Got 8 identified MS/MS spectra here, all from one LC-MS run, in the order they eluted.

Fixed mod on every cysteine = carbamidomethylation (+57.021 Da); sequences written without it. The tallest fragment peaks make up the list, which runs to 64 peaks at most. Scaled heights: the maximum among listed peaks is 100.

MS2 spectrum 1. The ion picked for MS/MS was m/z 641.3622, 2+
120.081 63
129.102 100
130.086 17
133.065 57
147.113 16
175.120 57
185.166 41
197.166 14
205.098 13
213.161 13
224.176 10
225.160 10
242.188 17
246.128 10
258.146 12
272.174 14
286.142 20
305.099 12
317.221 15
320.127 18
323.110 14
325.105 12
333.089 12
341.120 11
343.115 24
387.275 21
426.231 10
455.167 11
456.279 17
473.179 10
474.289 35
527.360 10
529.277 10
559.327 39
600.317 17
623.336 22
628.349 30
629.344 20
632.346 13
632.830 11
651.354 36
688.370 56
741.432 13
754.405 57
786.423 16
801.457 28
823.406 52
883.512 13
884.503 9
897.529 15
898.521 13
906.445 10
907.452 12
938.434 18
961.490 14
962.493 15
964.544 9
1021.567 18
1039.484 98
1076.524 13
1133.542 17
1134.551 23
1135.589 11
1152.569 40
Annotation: 129.102 [y_1-18] | 286.142 [b_3] | 600.317 [y_7] | 130.086 [y_1-17] | 147.113 [y_1] | 883.512 [y_10] | 258.146 [a_3]
Suggested sequence: GEVIGLLGPNGAGK (0.90)
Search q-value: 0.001
Order not fixed by the main ion series: G1-V3, G5-L7, G8-G13
Further peaks fit a co-eluting peptide: FGDCLEGDLVR, 2+, precursor 640.80. Ions: 175.120 [y_1] | 205.098 [b_2] | 320.127 [b_3] | 387.275 [y_3] | 559.327 [y_5] | 688.370 [y_6] | 801.457 [y_7] | 961.490 [y_8] | 1133.542 [y_10]

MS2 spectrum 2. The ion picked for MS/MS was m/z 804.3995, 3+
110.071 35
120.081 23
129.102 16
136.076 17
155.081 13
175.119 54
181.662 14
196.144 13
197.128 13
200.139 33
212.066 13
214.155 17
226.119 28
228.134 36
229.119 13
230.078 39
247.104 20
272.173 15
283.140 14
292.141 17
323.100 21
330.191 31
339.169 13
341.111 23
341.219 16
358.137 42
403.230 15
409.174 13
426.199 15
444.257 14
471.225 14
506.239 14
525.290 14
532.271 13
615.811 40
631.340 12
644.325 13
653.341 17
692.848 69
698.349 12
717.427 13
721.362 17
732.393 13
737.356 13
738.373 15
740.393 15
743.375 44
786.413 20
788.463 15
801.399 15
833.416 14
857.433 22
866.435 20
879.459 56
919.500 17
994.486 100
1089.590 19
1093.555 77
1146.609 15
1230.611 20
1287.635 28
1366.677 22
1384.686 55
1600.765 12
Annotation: 994.486 [y_8] | 1093.555 [y_9] | 692.848 [y_12^2] | 879.459 [y_7] | 1384.686 [y_12] | 175.119 [y_1] | 743.375 [y_13^2] | 358.137 [b_3] | 615.811 [y_10^2] | 230.078 [b_2] | 228.134 [int. LN] | 110.071 [imm. H] | 200.139 [int. LN-28] | 1287.635 [y_11] | 341.111 [b_3-17] | 120.081 [imm. F] | 1366.677 [y_12-18] | 857.433 [y_15^2] | 1230.611 [y_10] | 292.141 [int. PGH] | 341.219 [int. LNI] | 403.230 [y_3] | 471.225 [b_4] | 506.239 [int. PGHVD] | 532.271 [y_4] | 212.066 [b_2-18] | 229.119 [int. ID] | 644.325 [y_11^2] | 732.393 [y_6] | 155.081 [int. PG] | 631.340 [y_5] | 698.349 [b_6] | 1600.765 [y_14]
Suggested sequence: DNQLNIIDTPGHVDFTVEVER (0.99)
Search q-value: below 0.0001
Order not fixed by the main ion series: D1-N2, N5-I6, V19-E20

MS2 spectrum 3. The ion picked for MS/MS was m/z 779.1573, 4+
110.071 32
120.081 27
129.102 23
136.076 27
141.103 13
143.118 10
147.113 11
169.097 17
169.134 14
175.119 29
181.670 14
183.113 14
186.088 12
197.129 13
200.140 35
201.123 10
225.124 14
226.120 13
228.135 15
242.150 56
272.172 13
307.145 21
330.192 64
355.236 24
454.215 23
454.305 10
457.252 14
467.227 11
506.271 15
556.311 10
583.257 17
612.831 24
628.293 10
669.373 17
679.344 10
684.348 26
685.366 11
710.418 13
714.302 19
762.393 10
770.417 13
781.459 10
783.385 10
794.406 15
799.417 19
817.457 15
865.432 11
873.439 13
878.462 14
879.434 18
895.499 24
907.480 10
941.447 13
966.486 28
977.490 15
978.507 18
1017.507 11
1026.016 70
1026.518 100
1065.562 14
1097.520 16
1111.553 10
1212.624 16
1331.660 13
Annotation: 1026.518 [y_19^2+i] | 1026.016 [y_19^2] | 242.150 [b_2] | 110.071 [imm. H] | 120.081 [imm. F] | 684.348 [y_19^3] | 895.499 [b_9] | 355.236 [b_3] | 454.215 [y_3] | 129.102 [y_1-18] | 307.145 [y_2] | 714.302 [y_5] | 879.434 [y_16^2] | 583.257 [y_4] | 1097.520 [y_9] | 977.490 [y_18^2] | 228.135 [int. VAG] | 225.124 [b_2-17] | 710.418 [b_7] | 226.120 [int. GPA] | 147.113 [y_1] | 1017.507 [y_19-17^2] | 454.305 [b_4] | 781.459 [b_8]
Suggested sequence: LQIVAGQANPAPPVGPALGQHGVNIMEFCK (0.99)
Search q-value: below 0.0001
Order not fixed by the main ion series: L1-Q2, A5-Q7, P10-A11, P13-V14, G15-H21, G22-I25

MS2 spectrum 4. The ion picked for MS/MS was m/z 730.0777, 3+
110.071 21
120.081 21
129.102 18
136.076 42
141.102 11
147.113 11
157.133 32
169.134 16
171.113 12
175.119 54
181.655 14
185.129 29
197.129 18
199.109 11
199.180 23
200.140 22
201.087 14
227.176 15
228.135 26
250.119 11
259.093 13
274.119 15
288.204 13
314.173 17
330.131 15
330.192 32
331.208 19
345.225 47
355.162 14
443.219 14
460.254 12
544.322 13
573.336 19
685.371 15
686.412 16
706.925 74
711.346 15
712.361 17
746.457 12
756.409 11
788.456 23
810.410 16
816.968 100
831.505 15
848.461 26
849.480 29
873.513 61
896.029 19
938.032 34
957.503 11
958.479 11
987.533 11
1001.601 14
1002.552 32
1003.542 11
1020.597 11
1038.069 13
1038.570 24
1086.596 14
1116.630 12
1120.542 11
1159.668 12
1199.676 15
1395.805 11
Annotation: 816.968 [y_15^2] | 706.925 [y_13^2] | 873.513 [y_16^2] | 175.119 [y_1] | 136.076 [imm. Y] | 938.032 [y_17^2] | 1002.552 [y_18^2] | 157.133 [a_2] | 185.129 [b_2] | 228.135 [int. LGG] | 848.461 [y_8] | 1038.570 [y_19^2+i] | 788.456 [y_14^2] | 197.129 [int. PV] | 314.173 [b_3] | 169.134 [int. PV-28] | 330.131 [int. AEE] | 1086.596 [y_10-17] | 443.219 [b_4] | 201.087 [int. AE] | 1038.069 [y_19^2] | 259.093 [int. EE] | 171.113 [int. IG] | 987.533 [y_9-17] | 1395.805 [y_13-17]
Suggested sequence: IAEEIGYPVLVRPSYVLGGR (0.90)
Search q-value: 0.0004
Order not fixed by the main ion series: P8-R12, P13-G19

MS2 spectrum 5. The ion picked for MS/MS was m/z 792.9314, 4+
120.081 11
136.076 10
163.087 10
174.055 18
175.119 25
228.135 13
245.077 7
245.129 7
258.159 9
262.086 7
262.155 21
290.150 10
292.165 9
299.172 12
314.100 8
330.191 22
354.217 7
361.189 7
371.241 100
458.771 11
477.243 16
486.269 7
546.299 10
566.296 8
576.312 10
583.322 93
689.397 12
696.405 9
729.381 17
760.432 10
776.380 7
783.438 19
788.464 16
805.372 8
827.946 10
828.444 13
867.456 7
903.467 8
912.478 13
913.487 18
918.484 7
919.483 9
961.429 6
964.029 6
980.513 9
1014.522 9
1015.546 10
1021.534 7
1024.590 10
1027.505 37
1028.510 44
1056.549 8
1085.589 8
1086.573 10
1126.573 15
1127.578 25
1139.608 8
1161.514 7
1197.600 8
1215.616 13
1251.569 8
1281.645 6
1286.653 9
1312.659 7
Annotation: 175.119 [y_1] | 477.243 [y_5] | 788.464 [y_8] | 828.444 [b_7-17] | 689.397 [y_7] | 120.081 [imm. F] | 1024.590 [y_10] | 827.946 [y_16^2] | 576.312 [y_6] | 1015.546 [b_19^2] | 258.159 [b_2] | 1056.549 [y_21^2] | 1139.608 [y_11]
Suggested sequence: TRKPFQSVIADTGISVSEIDHVVLVGGSTR (0.90)
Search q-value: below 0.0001
Order not fixed by the main ion series: T1-R2, K3-I9, A10-I14, S15-I19, H21-V22, G26-T29
Further peaks fit a co-eluting peptide: WVASVEELM[Oxidation]NAVDESIPDPVR, 3+, precursor 791.39. Ions: 371.241 [y_3] | 486.269 [y_4] | 583.322 [y_5] | 696.405 [y_6] | 783.438 [y_7] | 912.478 [y_8] | 1027.505 [y_9] | 1126.573 [y_10]

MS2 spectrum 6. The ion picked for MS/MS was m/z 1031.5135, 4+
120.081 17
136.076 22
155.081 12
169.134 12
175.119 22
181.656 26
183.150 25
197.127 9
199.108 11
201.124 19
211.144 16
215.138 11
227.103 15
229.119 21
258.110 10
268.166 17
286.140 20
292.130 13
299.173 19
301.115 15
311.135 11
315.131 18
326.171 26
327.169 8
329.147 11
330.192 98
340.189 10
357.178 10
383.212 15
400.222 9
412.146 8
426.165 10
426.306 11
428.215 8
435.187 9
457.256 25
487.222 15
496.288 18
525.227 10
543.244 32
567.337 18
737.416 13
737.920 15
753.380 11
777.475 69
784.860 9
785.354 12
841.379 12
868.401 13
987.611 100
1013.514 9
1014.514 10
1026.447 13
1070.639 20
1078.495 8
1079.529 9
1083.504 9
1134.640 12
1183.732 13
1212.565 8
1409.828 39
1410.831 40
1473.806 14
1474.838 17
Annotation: 987.611 [y_9] | 777.475 [y_7] | 1410.831 [y_13-64+i] | 1409.828 [y_13-64] | 543.244 [b_6] | 326.171 [int. DPL] | 175.119 [y_1] | 136.076 [imm. Y] | 229.119 [b_2] | 286.140 [b_3] | 201.124 [a_2] | 299.173 [int. QGL] | 567.337 [y_5] | 315.131 [int. GAAD] | 120.081 [imm. F] | 487.222 [int. PELM[Oxidation]] | 737.920 [y_13^2+i] | 383.212 [y_3] | 301.115 [int. GDQ] | 292.130 [int. GYA] | 868.401 [b_9] | 737.416 [y_13^2] | 1183.732 [y_11-64] | 1134.640 [y_10] | 753.380 [b_8] | 329.147 [int. EGAA] | 340.189 [int. PEL] | 357.178 [b_4] | 525.227 [b_6-18] | 258.110 [int. EGA] | 1083.504 [b_11] | 400.222 [a_5] | 428.215 [b_5]
Suggested sequence: VEGAADPLDSQGAGDQGLMFGYAINATPELM[Oxidation]PLPIALAHR (0.90)
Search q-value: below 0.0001
Order not fixed by the main ion series: V1-E2, P7-L8, S10-Q11, G12-T27, P28-L30, P32-L33, P34-I35, A36-L37, A38-H39

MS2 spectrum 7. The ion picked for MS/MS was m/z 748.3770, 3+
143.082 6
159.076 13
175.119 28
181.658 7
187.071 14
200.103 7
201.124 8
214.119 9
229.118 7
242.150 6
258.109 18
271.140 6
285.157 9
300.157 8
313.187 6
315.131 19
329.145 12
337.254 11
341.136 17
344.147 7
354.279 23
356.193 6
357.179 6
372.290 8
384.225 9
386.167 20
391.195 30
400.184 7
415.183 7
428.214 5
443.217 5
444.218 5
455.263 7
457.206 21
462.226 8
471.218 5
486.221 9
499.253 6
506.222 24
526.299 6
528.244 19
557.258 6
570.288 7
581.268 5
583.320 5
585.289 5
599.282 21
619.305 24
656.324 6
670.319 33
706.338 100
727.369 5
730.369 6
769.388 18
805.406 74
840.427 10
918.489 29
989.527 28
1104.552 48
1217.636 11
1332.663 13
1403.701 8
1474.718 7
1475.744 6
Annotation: 706.338 [y_6] | 805.406 [y_7] | 1104.552 [y_10] | 670.319 [b_8] | 391.195 [y_3] | 918.489 [y_8] | 989.527 [y_9] | 175.119 [y_1] | 619.305 [y_5] | 506.222 [y_4] | 599.282 [b_7] | 457.206 [b_5] | 386.167 [b_4] | 315.131 [b_3] | 528.244 [b_6] | 769.388 [b_9] | 258.109 [int. AAD] | 187.071 [b_2] | 159.076 [a_2] | 1332.663 [y_12] | 1217.636 [y_11] | 840.427 [b_10] | 285.157 [int. AAAA] | 214.119 [int. AAA] | 300.157 [int. ADI] | 201.124 [int. SL] | 1403.701 [y_13] | 415.183 [int. ADID] | 344.147 [int. DID] | 200.103 [int. AQ] | 229.118 [int. DI] | 313.187 [int. AAAV] | 357.179 [int. VAAD] | 143.082 [int. AA] | 242.150 [int. AAV] | 271.140 [int. AQA] | 581.268 [b_7-18]
Suggested sequence: DAQAAAAAVAADIDALVSLDTDR (0.99)
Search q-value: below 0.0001
Order not fixed by the main ion series: D1-A2, T21-D22

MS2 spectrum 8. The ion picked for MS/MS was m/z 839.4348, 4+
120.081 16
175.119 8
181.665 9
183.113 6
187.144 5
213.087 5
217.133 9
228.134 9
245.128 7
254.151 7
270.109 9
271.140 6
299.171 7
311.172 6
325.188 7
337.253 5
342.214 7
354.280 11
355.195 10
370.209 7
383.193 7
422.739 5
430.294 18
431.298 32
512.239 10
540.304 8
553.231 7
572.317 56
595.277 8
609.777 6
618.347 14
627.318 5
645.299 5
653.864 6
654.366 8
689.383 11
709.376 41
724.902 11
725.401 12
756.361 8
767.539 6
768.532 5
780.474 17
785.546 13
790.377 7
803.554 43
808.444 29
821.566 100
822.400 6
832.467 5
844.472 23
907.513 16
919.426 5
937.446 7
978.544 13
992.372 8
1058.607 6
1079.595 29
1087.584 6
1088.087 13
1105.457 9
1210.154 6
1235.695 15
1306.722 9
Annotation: 572.317 [y_6] | 709.376 [y_7] | 808.444 [y_8] | 1079.595 [y_11] | 907.513 [y_9] | 120.081 [imm. F] | 1235.695 [y_13] | 618.347 [y_13^2] | 978.544 [y_10] | 1088.087 [y_23^2+i] | 725.401 [y_23^3] | 724.902 [y_16^2] | 689.383 [y_15^2] | 512.239 [int. PDGLE] | 355.195 [y_7^2] | 270.109 [int. PDG] | 217.133 [int. FP-28] | 228.134 [b_3] | 1306.722 [y_14] | 540.304 [y_11^2] | 175.119 [y_1] | 654.366 [y_14^2+i] | 299.171 [b_4] | 937.446 [b_10] | 383.193 [int. PDGL] | 245.128 [int. FP] | 790.377 [b_9] | 370.209 [b_5] | 342.214 [a_5] | 271.140 [int. AAAG] | 653.864 [y_14^2] | 1087.584 [y_23^2] | 919.426 [b_10-18] | 627.318 [int. PFPDGL] | 213.087 [int. PD]
Suggested sequence: GAVAASDAFFPFPDGLETLAAAGVTAVVHPGGSVR (0.99)
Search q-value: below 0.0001
Order not fixed by the main ion series: G1-V3, S6-F9, P11-F12, P13-L19, G23-V24, P30-V34

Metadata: Source species: Mycobacterium tuberculosis H37Rv. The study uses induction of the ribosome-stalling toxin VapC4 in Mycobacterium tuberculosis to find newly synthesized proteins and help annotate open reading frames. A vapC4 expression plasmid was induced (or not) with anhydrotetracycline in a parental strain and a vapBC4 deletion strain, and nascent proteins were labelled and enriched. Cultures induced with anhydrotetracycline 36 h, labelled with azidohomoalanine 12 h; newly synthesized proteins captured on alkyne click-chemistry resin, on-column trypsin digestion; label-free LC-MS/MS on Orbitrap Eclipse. For digestion, trypsin was used. Measurements were performed with Orbitrap Eclipse as the instrument.